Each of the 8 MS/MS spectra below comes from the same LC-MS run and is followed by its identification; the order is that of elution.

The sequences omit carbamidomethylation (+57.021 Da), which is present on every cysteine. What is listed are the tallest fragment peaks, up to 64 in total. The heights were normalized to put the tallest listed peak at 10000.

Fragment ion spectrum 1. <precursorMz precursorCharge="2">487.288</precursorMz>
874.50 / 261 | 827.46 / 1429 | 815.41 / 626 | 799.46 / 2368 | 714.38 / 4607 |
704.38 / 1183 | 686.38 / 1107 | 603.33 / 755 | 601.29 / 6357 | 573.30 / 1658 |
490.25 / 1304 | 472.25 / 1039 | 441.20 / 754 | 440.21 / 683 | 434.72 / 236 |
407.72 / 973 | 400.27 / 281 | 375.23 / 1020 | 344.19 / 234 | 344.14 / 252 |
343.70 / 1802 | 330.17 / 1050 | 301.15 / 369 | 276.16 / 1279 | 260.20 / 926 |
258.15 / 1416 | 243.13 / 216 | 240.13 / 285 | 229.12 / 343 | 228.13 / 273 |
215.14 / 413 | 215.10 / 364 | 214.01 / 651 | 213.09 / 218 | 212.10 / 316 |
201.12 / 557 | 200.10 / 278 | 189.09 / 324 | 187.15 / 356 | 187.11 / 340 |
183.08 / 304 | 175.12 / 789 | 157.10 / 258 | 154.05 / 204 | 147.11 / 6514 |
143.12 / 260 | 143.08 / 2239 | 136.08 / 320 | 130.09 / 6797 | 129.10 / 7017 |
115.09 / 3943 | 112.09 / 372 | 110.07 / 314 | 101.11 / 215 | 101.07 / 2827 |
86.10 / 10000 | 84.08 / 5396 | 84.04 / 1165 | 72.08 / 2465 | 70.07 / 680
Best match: VTRDELLK
Confidence in the match: 98%
Lower-ranked matches: none in contention
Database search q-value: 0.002; Order taken from the database: R3-D4
Assignments:
| m/z | ion |
|---|---|
| 72.08 | imm. V |
| 84.04 | imm. E-H2O |
| 84.08 | imm. K-NH3 |
| 86.10 | imm. L/I |
| 101.11 | imm. K |
| 112.09 | imm. R-NH3 |
| 129.10 | y1-H2O |
| 130.09 | y1-NH3 |
| 147.11 | y1 |
| 201.12 | b2 |
| 215.14 | internal EL-CO |
| 243.13 | internal EL |
| 260.20 | y2 |
| 301.15 | b5++ |
| 472.25 | b4 |
| 573.30 | a5 |
| 601.29 | b5 |
| 686.38 | a6 |
| 714.38 | b6 |
| 799.46 | a7 |
| 827.46 | b7 |
| 874.50 | y7 |

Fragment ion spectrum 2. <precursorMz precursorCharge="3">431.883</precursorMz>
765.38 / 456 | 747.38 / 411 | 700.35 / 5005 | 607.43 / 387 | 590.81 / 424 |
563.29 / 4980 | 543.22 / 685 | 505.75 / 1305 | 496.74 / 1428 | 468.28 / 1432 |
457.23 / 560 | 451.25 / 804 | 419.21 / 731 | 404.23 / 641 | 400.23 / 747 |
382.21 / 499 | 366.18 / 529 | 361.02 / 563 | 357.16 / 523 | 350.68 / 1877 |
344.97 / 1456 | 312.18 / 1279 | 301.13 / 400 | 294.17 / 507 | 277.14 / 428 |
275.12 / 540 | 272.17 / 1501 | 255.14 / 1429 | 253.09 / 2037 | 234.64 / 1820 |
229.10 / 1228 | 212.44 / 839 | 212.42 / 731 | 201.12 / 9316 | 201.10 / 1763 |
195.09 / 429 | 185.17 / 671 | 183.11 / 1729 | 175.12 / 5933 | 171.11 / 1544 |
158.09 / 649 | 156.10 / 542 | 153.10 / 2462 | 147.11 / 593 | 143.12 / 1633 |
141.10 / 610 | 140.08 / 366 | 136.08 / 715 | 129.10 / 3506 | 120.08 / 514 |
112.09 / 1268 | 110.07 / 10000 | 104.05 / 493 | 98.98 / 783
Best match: DLIDHHYQPR
Confidence in the match: 99%
Lower-ranked matches: none in contention
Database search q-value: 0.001; Order taken from the database: D1-D4
Assignments:
| m/z | ion |
|---|---|
| 110.07 | imm. H |
| 112.09 | imm. R-NH3 |
| 136.08 | imm. Y |
| 158.09 | y1-NH3 |
| 175.12 | y1 |
| 201.12 | a2 |
| 253.09 | internal DH |
| 255.14 | y2-NH3 |
| 272.17 | y2 |
| 275.12 | internal HH |
| 301.13 | internal HY |
| 350.68 | y5++ |
| 366.18 | b6++ |
| 400.23 | y3 |
| 419.21 | y6++ |
| 457.23 | b4 |
| 563.29 | y4 |
| 700.35 | y5 |

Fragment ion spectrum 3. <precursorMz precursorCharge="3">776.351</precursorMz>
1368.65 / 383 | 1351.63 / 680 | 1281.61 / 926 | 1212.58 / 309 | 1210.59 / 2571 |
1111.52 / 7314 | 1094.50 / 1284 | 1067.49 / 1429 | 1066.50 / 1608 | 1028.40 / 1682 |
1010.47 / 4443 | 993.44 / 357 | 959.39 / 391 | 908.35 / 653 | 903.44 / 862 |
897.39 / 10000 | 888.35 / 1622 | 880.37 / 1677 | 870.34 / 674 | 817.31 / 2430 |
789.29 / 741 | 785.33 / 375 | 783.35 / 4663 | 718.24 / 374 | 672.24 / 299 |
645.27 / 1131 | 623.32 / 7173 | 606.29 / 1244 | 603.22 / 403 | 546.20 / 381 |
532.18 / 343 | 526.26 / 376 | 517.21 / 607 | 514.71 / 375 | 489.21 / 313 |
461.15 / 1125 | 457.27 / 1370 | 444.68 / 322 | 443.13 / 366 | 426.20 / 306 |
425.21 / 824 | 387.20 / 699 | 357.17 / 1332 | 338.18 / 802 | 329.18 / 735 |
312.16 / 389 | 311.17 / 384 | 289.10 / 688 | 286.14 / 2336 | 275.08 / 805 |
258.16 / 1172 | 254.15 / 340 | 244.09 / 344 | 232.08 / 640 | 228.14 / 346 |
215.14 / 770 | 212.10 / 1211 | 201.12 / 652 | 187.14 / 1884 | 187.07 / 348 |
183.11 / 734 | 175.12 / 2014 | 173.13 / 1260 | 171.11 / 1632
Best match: VADACGAGDAAASVTINCPTSYR
Confidence in the match: 99%
Lower-ranked matches: none in contention
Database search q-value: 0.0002; Order taken from the database: V1-A2, G6-A7, G8-D9, A12-S13
Assignments:
| m/z | ion |
|---|---|
| 171.11 | b2 |
| 173.13 | internal VT-CO |
| 175.12 | y1 |
| 183.11 | internal VT-H2O |
| 187.07 | internal AD |
| 187.14 | internal TI-CO |
| 201.12 | internal VT |
| 215.14 | internal TI |
| 228.14 | internal IN |
| 232.08 | internal AC |
| 244.09 | internal AGD |
| 275.08 | internal NC |
| 286.14 | b3 |
| 289.10 | internal ACG |
| 312.16 | y5++ |
| 329.18 | a4 |
| 338.18 | y2 |
| 357.17 | b4 |
| 425.21 | y3 |
| 489.21 | a5 |
| 517.21 | b5 |
| 526.26 | y4 |
| 623.32 | y5 |
| 645.27 | b7 |
| 783.35 | y6 |
| 817.31 | b9 |
| 870.34 | b10-H2O |
| 880.37 | y7-NH3 |
| 888.35 | b10 |
| 897.39 | y7 |
| 959.39 | b11 |
| 993.44 | y8-NH3 |
| 1010.47 | y8 |
| 1111.52 | y9 |
| 1210.59 | y10 |
| 1351.63 | y12-NH3 |
| 1368.65 | y12 |

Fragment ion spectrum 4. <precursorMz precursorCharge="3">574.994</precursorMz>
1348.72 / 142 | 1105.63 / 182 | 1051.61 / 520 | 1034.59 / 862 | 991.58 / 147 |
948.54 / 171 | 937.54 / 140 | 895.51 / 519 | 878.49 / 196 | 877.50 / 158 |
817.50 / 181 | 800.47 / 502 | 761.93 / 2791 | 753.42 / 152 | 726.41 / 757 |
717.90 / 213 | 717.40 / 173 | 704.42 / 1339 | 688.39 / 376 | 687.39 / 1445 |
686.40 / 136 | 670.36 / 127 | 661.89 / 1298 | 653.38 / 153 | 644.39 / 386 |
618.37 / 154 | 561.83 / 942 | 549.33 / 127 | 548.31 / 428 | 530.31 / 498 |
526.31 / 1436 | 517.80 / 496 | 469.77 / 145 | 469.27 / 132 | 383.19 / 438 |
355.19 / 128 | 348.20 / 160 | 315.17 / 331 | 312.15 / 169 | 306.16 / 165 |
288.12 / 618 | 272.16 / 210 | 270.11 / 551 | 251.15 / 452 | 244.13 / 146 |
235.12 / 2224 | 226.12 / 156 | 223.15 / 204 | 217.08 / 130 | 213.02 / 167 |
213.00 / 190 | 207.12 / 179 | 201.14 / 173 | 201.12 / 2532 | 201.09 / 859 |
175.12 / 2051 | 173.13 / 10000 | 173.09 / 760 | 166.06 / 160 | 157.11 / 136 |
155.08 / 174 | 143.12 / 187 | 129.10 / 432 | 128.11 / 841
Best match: SIAESIAPHLPYLRR
Confidence in the match: 99%
Lower-ranked matches: none in contention
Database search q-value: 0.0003; Order taken from the database: S1-I2, P8-H9, P11-R14
Assignments:
| m/z | ion |
|---|---|
| 157.11 | y1-H2O |
| 173.09 | internal AE-CO |
| 173.13 | a2 |
| 175.12 | y1 |
| 201.09 | internal AE |
| 201.12 | b2 |
| 207.12 | internal PH-CO |
| 217.08 | internal ES |
| 223.15 | internal HL-CO |
| 235.12 | internal PH |
| 251.15 | internal HL |
| 270.11 | internal AES-H2O |
| 272.16 | b3 |
| 288.12 | internal AES |
| 306.16 | internal APH |
| 348.20 | internal PHL |
| 383.19 | b4-H2O |
| 469.27 | y7-NH3++ |
| 469.77 | y7-NH3++ isotope |
| 517.80 | y8-NH3++ |
| 526.31 | y8++ |
| 530.31 | internal PYLR |
| 561.83 | y9++ |
| 618.37 | y10++ |
| 653.38 | y11-NH3++ |
| 661.89 | y11++ |
| 687.39 | y5-NH3 |
| 704.42 | y5 |
| 717.40 | y12-H2O++ |
| 717.90 | y12-NH3++ |
| 726.41 | y12++ |
| 753.42 | y13-NH3++ |
| 761.93 | y13++ |
| 800.47 | y6-NH3 |
| 817.50 | y6 |
| 937.54 | y7-NH3 |
| 1034.59 | y8-NH3 |
| 1051.61 | y8 |
| 1105.63 | y9-NH3 |

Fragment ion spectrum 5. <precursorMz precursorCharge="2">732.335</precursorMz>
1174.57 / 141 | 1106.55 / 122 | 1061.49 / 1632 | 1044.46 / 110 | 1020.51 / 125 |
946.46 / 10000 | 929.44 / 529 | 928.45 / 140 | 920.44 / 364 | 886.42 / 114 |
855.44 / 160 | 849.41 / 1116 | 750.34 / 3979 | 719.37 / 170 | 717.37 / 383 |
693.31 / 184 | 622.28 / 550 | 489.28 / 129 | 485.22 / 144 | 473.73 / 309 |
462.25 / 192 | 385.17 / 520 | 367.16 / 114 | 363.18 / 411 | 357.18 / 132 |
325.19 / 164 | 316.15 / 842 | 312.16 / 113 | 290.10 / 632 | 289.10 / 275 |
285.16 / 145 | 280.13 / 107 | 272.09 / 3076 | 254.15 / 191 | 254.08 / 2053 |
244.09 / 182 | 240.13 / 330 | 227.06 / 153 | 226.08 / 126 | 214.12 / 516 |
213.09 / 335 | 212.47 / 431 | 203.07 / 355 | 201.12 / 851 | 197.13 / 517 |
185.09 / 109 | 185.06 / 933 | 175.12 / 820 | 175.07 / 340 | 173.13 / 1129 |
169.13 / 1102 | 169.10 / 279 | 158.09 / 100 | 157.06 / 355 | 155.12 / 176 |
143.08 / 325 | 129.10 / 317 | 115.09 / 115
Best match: DSSIDPVGACVGMR
Confidence in the match: 99%
Lower-ranked matches: none in contention
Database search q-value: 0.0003; Order taken from the database: D1-S2, G12-M13
Assignments:
| m/z | ion |
|---|---|
| 158.09 | y1-NH3 |
| 169.13 | internal PV-CO |
| 173.13 | internal SI-CO |
| 175.07 | a2 |
| 175.12 | y1 |
| 185.06 | b2-H2O |
| 185.09 | internal DP-CO |
| 197.13 | internal PV |
| 201.12 | internal SI |
| 203.07 | b2 |
| 213.09 | internal DP |
| 254.15 | internal PVG |
| 272.09 | b3-H2O |
| 289.10 | internal GAC |
| 290.10 | b3 |
| 312.16 | internal DPV |
| 316.15 | internal SID |
| 325.19 | internal PVGA |
| 363.18 | y3 |
| 367.16 | y7-NH3++ |
| 385.17 | b4-H2O |
| 462.25 | y4 |
| 473.73 | y9++ |
| 485.22 | internal PVGAC |
| 622.28 | y5 |
| 693.31 | y6 |
| 750.34 | y7 |
| 849.41 | y8 |
| 929.44 | y9-NH3 |
| 946.46 | y9 |
| 1044.46 | y10-NH3 |
| 1061.49 | y10 |
| 1174.57 | y11 |

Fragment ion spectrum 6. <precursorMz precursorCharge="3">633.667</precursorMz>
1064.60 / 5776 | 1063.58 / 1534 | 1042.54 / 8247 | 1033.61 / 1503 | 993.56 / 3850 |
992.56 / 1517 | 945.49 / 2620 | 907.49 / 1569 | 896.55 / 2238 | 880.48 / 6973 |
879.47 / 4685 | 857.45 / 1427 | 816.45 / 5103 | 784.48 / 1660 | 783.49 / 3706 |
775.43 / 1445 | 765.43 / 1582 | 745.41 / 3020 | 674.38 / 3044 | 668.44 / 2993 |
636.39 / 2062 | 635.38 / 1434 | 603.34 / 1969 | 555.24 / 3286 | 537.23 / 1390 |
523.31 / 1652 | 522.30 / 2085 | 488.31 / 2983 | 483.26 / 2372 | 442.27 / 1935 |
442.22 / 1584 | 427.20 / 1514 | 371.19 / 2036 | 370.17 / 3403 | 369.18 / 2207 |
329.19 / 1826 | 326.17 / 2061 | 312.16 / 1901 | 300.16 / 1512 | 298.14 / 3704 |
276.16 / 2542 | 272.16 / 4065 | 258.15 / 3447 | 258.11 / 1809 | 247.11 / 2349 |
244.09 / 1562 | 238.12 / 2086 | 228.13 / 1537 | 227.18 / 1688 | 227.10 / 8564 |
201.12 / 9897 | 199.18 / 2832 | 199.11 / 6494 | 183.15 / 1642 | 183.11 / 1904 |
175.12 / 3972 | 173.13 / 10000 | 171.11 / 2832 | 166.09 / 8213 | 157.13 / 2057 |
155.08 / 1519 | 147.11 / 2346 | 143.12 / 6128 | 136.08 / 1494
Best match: AVFGPGTNIPEAAADLVEK
Confidence in the match: 99%
Lower-ranked matches: none in contention
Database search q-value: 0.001; Order taken from the database: A1-V2, F3-I9, L16-V17
Assignments:
| m/z | ion |
|---|---|
| 143.12 | a2 |
| 147.11 | y1 |
| 171.11 | b2 |
| 258.11 | internal AAD |
| 258.15 | y2-H2O |
| 276.16 | y2 |
| 298.14 | internal PEA |
| 300.16 | internal ADL |
| 369.18 | internal PEAA |
| 370.17 | internal PGTN |
| 483.26 | internal PGTNI |
| 488.31 | y4 |
| 555.24 | internal PEAAAD |
| 603.34 | y5 |
| 674.38 | y6 |
| 745.41 | y7 |
| 816.45 | y8 |
| 857.45 | b9 |
| 945.49 | y9 |
| 1042.54 | y10 |

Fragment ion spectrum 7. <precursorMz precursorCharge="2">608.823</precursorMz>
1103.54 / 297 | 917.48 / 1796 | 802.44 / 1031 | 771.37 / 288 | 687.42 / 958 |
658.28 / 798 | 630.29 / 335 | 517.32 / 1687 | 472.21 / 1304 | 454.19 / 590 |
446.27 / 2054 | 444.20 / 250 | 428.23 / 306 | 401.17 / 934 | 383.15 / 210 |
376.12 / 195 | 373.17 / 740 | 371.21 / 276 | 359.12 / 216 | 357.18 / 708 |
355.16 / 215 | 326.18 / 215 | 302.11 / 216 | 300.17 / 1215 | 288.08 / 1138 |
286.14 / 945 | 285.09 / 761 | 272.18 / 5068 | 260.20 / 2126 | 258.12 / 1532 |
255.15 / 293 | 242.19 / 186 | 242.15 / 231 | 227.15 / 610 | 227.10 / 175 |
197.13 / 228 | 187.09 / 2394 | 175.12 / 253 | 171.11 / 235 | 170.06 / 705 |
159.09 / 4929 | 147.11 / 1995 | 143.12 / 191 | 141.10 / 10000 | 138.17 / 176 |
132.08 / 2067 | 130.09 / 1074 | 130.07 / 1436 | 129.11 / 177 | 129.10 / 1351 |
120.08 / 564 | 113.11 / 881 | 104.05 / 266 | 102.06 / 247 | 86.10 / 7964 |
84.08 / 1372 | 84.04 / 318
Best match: LWDDGIAWLK
Confidence in the match: 99%
Lower-ranked matches: none in contention
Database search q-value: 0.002; Order taken from the database: G5-I6
Assignments:
| m/z | ion |
|---|---|
| 84.08 | imm. K-NH3 |
| 86.10 | imm. L/I |
| 129.10 | y1-H2O |
| 130.09 | y1-NH3 |
| 143.12 | internal GI-CO |
| 147.11 | y1 |
| 159.09 | imm. W |
| 171.11 | internal GI |
| 242.15 | internal GIA |
| 242.19 | y2-H2O |
| 258.12 | internal AW |
| 260.20 | y2 |
| 272.18 | a2 |
| 286.14 | internal DGI |
| 288.08 | internal DDG |
| 300.17 | b2 |
| 302.11 | internal WD |
| 357.18 | internal DGIA |
| 371.21 | internal IAW |
| 401.17 | internal DDGI |
| 428.23 | internal GIAW |
| 446.27 | y3 |
| 517.32 | y4 |
| 687.42 | y6 |
| 771.37 | b7 |
| 802.44 | y7 |
| 917.48 | y8 |
| 1103.54 | y9 |

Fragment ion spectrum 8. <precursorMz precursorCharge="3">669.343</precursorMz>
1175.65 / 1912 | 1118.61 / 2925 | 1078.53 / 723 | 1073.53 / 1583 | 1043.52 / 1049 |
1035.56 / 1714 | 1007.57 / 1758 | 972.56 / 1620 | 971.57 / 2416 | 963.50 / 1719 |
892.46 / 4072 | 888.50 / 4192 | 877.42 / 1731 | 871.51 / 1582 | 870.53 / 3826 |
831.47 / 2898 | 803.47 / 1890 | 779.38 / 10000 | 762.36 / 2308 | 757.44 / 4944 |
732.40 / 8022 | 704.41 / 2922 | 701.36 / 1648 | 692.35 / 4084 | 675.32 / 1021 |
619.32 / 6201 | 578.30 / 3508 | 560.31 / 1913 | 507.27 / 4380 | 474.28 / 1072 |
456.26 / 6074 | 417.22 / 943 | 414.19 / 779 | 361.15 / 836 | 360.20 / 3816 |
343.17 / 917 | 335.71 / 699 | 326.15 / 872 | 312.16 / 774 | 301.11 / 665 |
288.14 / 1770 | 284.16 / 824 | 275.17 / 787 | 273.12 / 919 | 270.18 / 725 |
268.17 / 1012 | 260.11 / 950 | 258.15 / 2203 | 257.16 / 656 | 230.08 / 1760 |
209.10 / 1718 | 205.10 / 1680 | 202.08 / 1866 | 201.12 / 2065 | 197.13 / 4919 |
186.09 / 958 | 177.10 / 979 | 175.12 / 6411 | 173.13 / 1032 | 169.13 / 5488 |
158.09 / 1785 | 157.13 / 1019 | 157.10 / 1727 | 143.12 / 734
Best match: LGVTMQAINDALSNAFGQR
Confidence in the match: 99%
Lower-ranked matches: none in contention
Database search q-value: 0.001; Order taken from the database: L1-V3, T4-A7, I8-N9, G17-Q18
Assignments:
| m/z | ion |
|---|---|
| 143.12 | a2 |
| 158.09 | y1-NH3 |
| 175.12 | y1 |
| 258.15 | internal GVT |
| 270.18 | b3 |
| 273.12 | internal SNA |
| 301.11 | internal NDA |
| 343.17 | y3-NH3 |
| 360.20 | y3 |
| 361.15 | internal TMQ |
| 414.19 | internal AIND |
| 507.27 | y4 |
| 578.30 | y5 |
| 675.32 | y6-NH3 |
| 692.35 | y6 |
| 701.36 | b7 |
| 762.36 | y7-NH3 |
| 779.38 | y7 |
| 892.46 | y8 |
| 963.50 | y9 |
| 1043.52 | b10 |
| 1078.53 | y10 |

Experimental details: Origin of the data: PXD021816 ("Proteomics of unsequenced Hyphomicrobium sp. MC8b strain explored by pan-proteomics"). Sampled organism(s): Hyphomicrobium sp. MC8b. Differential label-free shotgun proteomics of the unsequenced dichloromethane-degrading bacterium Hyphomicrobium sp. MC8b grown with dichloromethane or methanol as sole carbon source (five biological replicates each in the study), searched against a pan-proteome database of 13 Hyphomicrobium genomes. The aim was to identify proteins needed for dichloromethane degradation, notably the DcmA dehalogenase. Conditions of this sample: strain: MC8b; material: cells; medium: mineral minimal medium; time: exponential phase; genome: PRJEB40967. The protease here was trypsin. Which instrument? Q Exactive HF.